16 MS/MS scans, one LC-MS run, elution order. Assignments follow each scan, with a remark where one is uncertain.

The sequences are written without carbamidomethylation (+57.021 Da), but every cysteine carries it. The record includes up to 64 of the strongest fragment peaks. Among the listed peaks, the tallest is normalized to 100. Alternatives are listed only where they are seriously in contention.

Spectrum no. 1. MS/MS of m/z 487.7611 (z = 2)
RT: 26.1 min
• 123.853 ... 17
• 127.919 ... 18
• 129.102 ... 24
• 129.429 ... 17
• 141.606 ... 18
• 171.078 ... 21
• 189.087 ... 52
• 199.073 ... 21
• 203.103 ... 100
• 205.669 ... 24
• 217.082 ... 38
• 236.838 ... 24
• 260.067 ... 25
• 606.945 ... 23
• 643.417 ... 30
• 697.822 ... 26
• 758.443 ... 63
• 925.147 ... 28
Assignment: DTDGVLLNK
Assignment confidence: 0.75
Assigned peaks:
mz,ion
643.417,y6
758.443,y7
217.082,b2
129.102,y1-H2O
199.073,b2-H2O
189.087,a2

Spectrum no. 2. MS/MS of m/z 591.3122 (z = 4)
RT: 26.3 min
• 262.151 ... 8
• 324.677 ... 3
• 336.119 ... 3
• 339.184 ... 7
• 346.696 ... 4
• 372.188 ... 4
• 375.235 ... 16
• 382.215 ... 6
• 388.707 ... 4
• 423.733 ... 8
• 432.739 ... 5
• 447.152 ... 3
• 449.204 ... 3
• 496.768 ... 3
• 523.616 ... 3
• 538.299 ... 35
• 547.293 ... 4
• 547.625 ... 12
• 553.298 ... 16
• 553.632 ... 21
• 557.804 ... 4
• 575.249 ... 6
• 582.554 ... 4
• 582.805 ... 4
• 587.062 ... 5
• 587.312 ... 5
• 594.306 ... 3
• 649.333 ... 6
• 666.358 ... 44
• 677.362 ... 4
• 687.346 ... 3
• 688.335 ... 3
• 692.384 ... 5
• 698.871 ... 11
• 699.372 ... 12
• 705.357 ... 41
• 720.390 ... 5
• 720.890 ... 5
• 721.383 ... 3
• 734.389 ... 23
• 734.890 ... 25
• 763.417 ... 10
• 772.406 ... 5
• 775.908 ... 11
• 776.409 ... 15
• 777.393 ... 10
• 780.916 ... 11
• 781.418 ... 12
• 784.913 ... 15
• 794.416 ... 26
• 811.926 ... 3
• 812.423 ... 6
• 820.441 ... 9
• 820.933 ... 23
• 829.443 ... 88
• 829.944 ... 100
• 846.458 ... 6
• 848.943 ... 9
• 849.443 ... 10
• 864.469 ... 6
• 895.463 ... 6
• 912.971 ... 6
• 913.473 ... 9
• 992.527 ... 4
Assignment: no peptide assigned

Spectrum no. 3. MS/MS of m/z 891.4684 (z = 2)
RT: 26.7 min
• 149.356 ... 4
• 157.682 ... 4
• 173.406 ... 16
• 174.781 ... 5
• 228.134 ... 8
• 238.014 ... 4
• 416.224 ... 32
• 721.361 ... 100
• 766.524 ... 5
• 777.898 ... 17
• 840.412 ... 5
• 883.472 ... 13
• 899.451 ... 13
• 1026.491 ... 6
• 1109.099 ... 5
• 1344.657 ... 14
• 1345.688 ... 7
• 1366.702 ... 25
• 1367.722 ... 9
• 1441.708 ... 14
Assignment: unidentified

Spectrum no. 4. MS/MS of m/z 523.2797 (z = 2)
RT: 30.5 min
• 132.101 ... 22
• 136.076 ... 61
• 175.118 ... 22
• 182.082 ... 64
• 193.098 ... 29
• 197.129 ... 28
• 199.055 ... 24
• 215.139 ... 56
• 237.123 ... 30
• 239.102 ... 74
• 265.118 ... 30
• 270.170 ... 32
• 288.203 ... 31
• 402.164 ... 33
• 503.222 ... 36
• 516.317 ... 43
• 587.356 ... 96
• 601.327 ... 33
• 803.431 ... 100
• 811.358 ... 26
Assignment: unknown

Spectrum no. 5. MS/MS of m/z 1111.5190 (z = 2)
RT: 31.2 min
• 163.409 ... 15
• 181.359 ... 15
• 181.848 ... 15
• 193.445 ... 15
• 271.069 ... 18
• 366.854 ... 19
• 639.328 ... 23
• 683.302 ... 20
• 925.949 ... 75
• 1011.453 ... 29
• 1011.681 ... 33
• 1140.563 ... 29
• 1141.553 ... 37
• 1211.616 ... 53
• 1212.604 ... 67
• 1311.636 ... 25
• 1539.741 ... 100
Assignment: none found

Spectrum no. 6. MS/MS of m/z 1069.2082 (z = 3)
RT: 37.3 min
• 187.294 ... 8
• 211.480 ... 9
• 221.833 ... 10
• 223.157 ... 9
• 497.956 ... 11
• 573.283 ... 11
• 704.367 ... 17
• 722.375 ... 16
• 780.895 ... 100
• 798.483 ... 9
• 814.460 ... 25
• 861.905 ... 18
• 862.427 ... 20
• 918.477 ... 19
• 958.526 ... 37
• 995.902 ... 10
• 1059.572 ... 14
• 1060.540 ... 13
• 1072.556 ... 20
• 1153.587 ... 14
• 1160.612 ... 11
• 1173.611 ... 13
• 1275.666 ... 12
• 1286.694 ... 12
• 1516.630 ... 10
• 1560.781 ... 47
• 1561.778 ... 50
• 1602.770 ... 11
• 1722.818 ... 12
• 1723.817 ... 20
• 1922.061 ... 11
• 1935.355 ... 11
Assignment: no peptide assigned

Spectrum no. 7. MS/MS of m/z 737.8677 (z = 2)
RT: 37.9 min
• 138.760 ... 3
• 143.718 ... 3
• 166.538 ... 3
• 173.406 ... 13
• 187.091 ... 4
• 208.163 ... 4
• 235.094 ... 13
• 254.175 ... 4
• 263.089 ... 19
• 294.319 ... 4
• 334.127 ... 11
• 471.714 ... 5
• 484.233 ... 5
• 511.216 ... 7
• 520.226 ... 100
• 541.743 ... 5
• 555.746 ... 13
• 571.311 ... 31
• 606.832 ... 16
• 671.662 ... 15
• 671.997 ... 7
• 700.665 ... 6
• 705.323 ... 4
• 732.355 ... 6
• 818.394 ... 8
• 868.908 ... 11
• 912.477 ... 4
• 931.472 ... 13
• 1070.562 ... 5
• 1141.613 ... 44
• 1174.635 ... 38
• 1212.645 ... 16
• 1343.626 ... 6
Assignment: unidentified

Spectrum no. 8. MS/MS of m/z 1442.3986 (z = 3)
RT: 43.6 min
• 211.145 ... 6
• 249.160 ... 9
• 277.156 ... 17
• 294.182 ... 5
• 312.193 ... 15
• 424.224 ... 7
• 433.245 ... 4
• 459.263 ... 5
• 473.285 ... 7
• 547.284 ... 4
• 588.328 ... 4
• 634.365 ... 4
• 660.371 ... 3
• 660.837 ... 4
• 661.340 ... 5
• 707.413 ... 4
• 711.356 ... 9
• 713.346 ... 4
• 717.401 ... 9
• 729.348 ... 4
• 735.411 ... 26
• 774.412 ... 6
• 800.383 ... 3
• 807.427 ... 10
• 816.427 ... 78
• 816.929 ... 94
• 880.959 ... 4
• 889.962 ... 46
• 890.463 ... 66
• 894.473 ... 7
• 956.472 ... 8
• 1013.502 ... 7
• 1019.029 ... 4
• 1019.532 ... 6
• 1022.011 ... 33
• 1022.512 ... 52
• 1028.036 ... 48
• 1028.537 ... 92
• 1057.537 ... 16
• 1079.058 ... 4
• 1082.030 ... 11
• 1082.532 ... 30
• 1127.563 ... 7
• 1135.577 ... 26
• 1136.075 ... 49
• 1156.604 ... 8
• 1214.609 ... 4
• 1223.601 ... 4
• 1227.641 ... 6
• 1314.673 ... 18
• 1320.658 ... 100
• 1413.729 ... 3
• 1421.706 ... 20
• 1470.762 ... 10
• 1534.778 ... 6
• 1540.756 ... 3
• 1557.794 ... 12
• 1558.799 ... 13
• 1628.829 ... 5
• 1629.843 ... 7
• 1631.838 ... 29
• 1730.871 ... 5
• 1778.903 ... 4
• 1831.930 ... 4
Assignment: no confident match

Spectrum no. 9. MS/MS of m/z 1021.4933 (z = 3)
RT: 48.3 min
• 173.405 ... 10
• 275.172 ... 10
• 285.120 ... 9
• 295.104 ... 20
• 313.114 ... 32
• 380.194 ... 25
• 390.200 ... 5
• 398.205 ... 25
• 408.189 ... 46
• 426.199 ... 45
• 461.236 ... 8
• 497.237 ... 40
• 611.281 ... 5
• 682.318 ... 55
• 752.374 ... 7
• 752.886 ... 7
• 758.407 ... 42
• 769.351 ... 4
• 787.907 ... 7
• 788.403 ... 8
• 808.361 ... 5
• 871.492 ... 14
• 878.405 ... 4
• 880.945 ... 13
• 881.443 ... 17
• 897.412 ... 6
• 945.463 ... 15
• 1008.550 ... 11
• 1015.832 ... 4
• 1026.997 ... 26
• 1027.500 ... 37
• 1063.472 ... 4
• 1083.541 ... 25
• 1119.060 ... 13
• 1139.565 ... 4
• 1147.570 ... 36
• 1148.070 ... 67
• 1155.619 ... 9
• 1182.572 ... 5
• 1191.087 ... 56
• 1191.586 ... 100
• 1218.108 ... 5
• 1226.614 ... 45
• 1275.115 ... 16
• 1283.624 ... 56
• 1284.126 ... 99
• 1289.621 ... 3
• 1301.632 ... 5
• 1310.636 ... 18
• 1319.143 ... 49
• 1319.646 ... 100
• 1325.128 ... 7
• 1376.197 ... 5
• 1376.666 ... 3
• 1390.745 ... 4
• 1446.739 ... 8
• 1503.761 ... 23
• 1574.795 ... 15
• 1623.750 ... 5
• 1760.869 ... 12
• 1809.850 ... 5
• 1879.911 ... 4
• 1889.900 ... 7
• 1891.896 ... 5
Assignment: no peptide assigned

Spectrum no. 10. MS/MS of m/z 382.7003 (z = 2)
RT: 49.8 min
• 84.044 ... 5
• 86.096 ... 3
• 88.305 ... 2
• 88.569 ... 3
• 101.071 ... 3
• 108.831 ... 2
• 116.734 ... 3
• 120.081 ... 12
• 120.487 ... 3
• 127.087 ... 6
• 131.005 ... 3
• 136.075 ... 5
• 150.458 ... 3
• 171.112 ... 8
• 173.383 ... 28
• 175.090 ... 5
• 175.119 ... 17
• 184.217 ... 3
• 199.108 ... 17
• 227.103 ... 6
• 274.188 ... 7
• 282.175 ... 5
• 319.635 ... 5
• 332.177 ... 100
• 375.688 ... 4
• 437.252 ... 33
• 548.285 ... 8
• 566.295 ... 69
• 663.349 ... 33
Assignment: none found

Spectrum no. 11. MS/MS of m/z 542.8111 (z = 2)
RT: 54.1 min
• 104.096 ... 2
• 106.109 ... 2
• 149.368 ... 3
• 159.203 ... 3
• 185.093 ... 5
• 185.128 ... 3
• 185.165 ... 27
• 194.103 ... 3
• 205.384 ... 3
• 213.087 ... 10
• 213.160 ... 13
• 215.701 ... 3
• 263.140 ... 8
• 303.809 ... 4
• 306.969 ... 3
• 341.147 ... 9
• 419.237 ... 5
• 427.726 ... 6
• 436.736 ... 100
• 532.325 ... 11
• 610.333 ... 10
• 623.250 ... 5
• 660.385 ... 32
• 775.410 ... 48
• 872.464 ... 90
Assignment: not identified

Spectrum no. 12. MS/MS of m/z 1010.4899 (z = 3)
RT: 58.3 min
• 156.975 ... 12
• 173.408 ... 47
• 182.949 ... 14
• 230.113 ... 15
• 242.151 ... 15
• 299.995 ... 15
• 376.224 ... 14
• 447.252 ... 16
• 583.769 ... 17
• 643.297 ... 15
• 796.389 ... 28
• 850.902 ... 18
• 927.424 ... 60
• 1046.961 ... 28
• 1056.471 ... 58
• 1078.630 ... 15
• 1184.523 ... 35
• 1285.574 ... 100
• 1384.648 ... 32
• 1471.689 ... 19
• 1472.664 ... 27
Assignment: none found

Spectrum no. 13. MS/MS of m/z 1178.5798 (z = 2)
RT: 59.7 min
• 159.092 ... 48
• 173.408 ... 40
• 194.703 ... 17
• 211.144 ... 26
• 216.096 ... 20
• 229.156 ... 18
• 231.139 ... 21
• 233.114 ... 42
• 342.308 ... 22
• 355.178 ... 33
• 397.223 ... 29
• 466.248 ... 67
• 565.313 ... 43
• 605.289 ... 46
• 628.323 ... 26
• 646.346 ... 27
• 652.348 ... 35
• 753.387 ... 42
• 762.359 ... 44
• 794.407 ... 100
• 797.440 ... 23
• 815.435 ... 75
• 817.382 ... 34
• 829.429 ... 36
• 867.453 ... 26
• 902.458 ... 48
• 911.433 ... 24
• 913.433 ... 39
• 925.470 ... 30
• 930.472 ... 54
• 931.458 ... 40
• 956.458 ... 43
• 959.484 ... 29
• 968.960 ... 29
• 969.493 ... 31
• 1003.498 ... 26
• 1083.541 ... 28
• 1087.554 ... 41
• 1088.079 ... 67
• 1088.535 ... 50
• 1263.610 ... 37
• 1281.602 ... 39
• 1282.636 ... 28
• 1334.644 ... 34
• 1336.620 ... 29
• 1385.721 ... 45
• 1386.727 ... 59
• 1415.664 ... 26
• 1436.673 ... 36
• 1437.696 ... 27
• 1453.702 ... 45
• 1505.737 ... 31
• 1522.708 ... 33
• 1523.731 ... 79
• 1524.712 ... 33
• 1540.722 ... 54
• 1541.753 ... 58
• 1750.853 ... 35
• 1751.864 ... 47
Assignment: not identified

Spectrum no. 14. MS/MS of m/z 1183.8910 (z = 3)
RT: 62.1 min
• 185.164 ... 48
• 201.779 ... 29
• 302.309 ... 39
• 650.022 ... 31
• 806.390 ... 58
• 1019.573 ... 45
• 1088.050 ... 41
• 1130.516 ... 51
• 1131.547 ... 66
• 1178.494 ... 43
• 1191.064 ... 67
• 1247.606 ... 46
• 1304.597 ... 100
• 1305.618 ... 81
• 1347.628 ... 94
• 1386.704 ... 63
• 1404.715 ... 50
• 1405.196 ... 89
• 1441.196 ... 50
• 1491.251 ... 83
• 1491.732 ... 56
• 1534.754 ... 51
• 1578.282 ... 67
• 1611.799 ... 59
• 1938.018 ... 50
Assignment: unassigned

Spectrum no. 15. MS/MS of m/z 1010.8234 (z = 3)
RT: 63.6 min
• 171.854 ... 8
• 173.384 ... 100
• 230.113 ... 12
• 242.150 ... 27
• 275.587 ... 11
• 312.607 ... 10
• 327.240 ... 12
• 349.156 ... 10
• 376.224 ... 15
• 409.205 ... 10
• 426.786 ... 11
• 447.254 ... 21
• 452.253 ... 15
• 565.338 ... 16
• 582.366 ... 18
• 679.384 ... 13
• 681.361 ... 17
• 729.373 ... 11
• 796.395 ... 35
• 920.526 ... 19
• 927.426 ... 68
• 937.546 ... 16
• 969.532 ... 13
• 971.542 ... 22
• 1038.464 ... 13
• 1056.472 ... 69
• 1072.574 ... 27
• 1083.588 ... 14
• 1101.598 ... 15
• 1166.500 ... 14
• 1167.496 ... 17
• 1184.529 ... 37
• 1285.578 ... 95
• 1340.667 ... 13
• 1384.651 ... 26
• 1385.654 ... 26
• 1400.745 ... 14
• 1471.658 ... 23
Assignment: unassigned
Several fragments fit a peptide of similar m/z: GLALNLNLQYANGNTSVTQEMDAYASAAK/3 at m/z 1010.16, with b3 242.150, y5 447.254, y7 681.361, y9 927.426, b9 937.546, y10 1056.472, y11 1184.529, y12 1285.578

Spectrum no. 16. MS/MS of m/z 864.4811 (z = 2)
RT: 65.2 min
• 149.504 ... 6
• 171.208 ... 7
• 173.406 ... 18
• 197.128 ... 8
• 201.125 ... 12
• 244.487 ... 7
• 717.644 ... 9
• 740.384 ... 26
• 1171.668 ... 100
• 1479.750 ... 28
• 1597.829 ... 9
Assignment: QSDLLPTTAEALSLLR
Assignment confidence: 0.60
Assigned peaks:
mz,ion
1171.668,y11
201.125,internal-LS

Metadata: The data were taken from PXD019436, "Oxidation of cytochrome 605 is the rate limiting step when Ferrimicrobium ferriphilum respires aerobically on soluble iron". The sample material stems from Ferrimicrobium acidiphilum DSM 19497. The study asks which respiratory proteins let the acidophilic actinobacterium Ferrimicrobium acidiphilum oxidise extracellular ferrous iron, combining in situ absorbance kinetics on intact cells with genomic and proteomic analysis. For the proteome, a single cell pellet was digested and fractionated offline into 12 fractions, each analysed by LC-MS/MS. Sample conditions: strain: DSM 19497; material: cells. The digestion used trypsin. Run on Orbitrap Fusion, fragmented with HCD.